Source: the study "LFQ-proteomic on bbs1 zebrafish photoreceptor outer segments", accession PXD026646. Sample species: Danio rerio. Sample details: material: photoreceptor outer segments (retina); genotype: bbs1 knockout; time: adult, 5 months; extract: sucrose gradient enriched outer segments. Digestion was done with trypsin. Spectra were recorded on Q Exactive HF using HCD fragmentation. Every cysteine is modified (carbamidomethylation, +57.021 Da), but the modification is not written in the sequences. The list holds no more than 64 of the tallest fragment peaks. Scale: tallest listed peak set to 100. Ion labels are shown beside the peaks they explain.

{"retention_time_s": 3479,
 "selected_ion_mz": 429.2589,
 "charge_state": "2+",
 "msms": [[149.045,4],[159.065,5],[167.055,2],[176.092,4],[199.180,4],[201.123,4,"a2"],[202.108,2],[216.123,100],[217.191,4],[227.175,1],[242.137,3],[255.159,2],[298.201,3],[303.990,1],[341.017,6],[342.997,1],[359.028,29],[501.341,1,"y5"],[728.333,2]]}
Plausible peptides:
1. DLQLLAGK (toss-up, 60%)
Neutral mass: 856.503 Da